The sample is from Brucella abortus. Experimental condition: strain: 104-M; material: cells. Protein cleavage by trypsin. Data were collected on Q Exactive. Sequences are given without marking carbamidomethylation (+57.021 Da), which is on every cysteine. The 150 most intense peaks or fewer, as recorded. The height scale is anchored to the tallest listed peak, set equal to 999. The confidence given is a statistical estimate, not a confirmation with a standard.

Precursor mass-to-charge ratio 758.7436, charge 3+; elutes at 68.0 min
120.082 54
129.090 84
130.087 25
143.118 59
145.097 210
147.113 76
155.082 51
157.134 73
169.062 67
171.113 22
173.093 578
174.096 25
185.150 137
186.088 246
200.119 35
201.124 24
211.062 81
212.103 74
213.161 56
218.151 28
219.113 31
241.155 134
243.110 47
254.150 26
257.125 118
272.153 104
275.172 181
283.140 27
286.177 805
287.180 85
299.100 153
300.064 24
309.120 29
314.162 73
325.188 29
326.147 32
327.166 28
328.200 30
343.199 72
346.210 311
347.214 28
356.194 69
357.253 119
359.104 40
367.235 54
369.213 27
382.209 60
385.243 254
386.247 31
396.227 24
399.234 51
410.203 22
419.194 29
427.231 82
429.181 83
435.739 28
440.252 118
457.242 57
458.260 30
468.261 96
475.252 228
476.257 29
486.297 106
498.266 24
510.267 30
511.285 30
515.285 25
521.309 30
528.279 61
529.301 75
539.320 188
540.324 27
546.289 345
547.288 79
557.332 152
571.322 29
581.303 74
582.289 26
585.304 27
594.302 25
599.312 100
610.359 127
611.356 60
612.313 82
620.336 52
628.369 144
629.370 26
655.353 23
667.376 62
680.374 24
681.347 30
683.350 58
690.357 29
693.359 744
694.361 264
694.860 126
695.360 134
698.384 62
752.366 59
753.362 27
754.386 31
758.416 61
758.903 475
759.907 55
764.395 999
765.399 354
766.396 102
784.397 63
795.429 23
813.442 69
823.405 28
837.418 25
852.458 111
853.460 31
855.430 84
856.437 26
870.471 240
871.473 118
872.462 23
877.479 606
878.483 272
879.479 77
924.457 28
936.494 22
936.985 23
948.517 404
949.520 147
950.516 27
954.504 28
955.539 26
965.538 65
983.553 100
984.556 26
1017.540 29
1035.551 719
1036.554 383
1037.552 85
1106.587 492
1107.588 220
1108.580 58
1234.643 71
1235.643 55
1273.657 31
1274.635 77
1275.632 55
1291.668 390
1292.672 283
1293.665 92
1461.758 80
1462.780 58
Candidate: TALVTAAGQGIGQASALAFAEAGAK
How sure: very strong
Mods: none
Elemental formula: C99H164N28O33
Monoisotopic mass: 2273.2016 Da
Explained intensity: 75%
Cleavages seen: 22 of 24
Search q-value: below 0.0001
Protein's organism: Brucella abortus
Precursor neutral mass: 2273.209 Da
Order not shown by the fragments: T1-A2, G8-Q9
Ion assignments: y_8 at 764.40, b_3 at 286.18, y_7 at 693.36, y_11 at 1035.55, y_9 at 877.48, b_2 at 173.09, y_12 at 1106.59, y_10 at 948.52, y_14 at 1291.67, y_11+i at 1036.55, y_8+i at 765.40, y_6 at 546.29, y_4 at 346.21, y_14+i at 1292.67, y_9+i at 878.48, y_7+i at 694.36, b_4 at 385.24, int(GQ) at 186.09, b_10 at 870.47, y_5 at 475.25, y_12+i at 1107.59, a_2 at 145.10, b_6-H2O at 539.32, y_3 at 275.17, b_6 at 557.33, y_10+i at 949.52, b_7 at 628.37, y_7+2i at 695.36, b_7-H2O at 610.36, a_4 at 357.25, b_10+i at 871.47, int(AGQ) at 257.13, b_10-H2O at 852.46, b_5 at 486.30, b_11 at 983.55, y_14+2i at 1293.67, b_3+i at 287.18, y_11+2i at 1037.55, y_6+i at 547.29, y_14-NH3 at 1274.64, y_9+2i at 879.48, y_1 at 147.11, int(VTAA) at 343.20, y_13 at 1234.64, int(GQGI) at 356.19, b_9 at 813.44, b_11-H2O at 965.54, b_8-H2O at 667.38, y_6-H2O at 528.28, int(GI-CO) at 143.12, y_5-H2O at 457.24, int(LV) at 213.16, y_14-NH3+i at 1275.63, y_13+i at 1235.64, imm. F at 120.08, b_4-H2O at 367.24, b_2-H2O at 155.08, int(GQG) at 243.11, y_14-H2O at 1273.66, b_4+i at 386.25, int(AF) at 219.11, b_10-H2O+i at 853.46, y_4-H2O at 328.20, y_11-H2O at 1017.54, int(AFAE) at 419.19, y_5+i at 476.26, y_4+i at 347.21, y_2 at 218.15, y_10+2i at 950.52, b_6-H2O+i at 540.32, b_11+i at 984.56, b_7+i at 629.37, y_1-NH3 at 130.09, b_2+i at 174.10, int(VT) at 201.12, int(GI) at 171.11, y_21-H2O(2+) at 936.49